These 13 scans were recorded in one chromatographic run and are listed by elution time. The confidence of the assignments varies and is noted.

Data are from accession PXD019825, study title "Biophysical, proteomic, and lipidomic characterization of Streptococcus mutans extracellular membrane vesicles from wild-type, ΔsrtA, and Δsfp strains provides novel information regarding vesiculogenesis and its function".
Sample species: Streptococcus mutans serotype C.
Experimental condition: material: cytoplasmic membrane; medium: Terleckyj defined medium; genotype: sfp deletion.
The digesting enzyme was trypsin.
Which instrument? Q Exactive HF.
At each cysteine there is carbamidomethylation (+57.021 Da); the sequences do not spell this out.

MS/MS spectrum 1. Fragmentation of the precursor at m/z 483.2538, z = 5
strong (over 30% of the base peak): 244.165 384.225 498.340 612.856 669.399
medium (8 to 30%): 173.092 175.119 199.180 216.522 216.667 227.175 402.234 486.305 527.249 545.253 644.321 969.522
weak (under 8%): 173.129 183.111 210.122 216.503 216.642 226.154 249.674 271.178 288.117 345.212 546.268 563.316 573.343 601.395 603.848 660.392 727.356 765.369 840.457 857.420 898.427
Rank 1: not identified

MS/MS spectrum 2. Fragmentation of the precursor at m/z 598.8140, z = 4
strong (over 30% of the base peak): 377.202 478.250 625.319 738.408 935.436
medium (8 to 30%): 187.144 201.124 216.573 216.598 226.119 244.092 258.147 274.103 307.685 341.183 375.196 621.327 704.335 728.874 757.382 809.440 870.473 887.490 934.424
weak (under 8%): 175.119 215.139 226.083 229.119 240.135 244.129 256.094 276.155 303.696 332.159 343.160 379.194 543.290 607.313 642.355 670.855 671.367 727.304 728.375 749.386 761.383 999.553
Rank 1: no reliable match

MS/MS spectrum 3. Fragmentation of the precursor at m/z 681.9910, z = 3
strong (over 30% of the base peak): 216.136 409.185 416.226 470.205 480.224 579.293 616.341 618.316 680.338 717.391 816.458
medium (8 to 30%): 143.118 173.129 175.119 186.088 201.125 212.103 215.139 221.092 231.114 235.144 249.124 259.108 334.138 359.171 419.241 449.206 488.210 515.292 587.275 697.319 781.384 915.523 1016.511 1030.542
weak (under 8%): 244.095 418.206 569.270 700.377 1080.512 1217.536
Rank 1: EFGATVIDMGGGQTTVASM[+15.9949]R (90%)
Calculated monoisotopic mass: 2042.9401 Da
Peak assignments: 175.119 = y1, 249.124 = a2, 259.108 = b2-H2O, 334.138 = b3, 409.185 = y3, 416.226 = y4-CH4SO, 480.224 = y4, 488.210 = b5-H2O, 515.292 = y5-CH4SO, 579.293 = y5, 587.275 = b6-H2O, 616.341 = y6-CH4SO, 680.338 = y6, 700.377 = b7-H2O, 717.391 = y7-CH4SO, 781.384 = y7, 1016.511 = y11-CH4SO, 1080.512 = y11

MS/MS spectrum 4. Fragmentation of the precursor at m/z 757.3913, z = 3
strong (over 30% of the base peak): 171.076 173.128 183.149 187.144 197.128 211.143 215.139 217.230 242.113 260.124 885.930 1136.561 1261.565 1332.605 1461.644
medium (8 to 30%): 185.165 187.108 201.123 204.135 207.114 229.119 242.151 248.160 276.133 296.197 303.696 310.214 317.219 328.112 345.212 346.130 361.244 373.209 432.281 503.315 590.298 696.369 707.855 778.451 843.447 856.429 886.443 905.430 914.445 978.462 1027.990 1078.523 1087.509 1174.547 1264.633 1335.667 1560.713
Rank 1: unknown
Part of the spectrum fits: ITVEDTFQAKDQDFQAALTK/3 at m/z 757.05, with 215.139 = b2, 248.160 = y2, 361.244 = y3, 432.281 = y4, 503.315 = y5, 778.451 = y7, 1136.561 = y10

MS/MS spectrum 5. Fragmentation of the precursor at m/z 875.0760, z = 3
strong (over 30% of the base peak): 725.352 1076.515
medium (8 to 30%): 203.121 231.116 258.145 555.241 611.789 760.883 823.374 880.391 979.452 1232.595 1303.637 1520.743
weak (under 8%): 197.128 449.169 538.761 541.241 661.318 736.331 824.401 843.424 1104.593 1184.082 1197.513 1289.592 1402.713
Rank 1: unidentified

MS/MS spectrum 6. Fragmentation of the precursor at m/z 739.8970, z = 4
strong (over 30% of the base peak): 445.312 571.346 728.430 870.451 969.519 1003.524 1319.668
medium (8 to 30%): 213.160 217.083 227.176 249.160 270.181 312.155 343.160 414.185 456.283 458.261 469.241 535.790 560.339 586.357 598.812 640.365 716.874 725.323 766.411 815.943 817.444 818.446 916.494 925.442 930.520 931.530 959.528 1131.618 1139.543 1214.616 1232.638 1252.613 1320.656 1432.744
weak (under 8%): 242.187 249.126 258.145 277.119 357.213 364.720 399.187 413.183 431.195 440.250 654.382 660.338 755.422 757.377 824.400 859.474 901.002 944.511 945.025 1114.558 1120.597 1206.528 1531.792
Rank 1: unidentified
Part of the spectrum fits: DTLKIPSDVTSGIVVLSTQSGMPADGKLK/4 at m/z 740.15, with 217.083 = b2, 445.312 = y4, 458.261 = b4, 560.339 = y5, 571.346 = b5, 728.430 = y7, 859.474 = y8, 870.451 = b8, 916.494 = y9, 969.519 = b9, 1003.524 = y10, 1232.638 = y12, 1319.668 = y13, 1432.744 = y14

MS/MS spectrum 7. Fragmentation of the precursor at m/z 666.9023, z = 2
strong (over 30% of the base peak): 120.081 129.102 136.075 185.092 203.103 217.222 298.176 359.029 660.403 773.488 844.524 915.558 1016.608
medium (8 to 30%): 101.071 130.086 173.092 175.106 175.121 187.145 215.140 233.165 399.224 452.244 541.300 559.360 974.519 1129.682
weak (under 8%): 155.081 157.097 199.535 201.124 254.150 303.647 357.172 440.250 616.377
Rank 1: TTLTAAITTVLAR via the M+1 peak (90%)
Calculated monoisotopic mass: 1330.7820 Da
Peak assignments: 155.081 = int. TA-H2O, 173.092 = int. TA, 175.106 = a2, 175.121 = y1, 185.092 = b2-H2O, 187.145 = int. TL-CO, 201.124 = int. TV, 203.103 = b2, 215.140 = int. TL, 298.176 = b3-H2O, 399.224 = b4-H2O, 541.300 = b6-H2O, 559.360 = y5, 660.403 = y6, 773.488 = y7, 844.524 = y8, 915.558 = y9, 1016.608 = y10, 1129.682 = y11

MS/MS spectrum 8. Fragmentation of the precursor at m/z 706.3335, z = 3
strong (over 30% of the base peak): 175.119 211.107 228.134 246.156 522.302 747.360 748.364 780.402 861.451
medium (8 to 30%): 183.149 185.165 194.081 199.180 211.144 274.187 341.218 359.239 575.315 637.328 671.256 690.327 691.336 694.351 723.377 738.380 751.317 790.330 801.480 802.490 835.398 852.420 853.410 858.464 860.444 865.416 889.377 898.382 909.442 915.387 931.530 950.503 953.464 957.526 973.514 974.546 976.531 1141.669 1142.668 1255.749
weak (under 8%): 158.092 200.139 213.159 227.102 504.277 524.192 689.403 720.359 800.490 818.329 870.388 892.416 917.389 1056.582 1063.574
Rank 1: LKTDNNFSDQSFWDMIR (40%) or something unlisted (60%)
Peak assignments: 158.092 = y1-NH3, 175.119 = y1, 690.327 = b12-H2O^2, 720.359 = y5, 915.387 = b15^2
Probably mixed in: LKFEGLIEPIILGDATEVR/3 at m/z 705.07, with 274.187 = y2, 504.277 = y4, 575.315 = b5, 747.360 = y7, 860.444 = y8

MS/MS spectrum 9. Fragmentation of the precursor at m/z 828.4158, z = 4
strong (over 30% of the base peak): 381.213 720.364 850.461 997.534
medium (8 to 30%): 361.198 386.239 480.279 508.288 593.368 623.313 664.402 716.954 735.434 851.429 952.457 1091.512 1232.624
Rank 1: no peptide assigned
Part of the spectrum fits: DATDGVQSVHVAVNHPDEINTLFDAAIVYAK/4 at m/z 828.16, with 381.213 = y3, 480.279 = y4, 593.368 = y5, 664.402 = y6, 850.461 = y8, 997.534 = y9

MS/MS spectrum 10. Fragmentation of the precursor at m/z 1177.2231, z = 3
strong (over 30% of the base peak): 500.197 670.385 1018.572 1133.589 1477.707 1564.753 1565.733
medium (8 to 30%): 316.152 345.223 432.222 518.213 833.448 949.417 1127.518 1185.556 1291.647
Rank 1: unassigned

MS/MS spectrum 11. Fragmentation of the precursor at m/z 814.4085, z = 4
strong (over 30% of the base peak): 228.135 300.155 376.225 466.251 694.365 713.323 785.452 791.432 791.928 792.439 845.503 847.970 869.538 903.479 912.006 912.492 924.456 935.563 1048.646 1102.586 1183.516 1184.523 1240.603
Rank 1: no confident match

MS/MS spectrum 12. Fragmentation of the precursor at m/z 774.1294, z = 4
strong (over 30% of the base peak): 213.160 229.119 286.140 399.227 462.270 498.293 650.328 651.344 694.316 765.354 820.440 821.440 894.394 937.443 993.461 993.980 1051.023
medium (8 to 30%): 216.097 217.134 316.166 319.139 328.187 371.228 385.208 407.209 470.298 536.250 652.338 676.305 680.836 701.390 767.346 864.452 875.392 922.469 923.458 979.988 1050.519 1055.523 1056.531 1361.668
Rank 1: no reliable match

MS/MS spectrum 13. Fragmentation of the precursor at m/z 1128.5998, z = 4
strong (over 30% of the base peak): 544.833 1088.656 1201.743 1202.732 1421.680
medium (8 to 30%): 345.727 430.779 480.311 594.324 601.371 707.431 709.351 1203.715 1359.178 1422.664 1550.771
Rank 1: no peptide assigned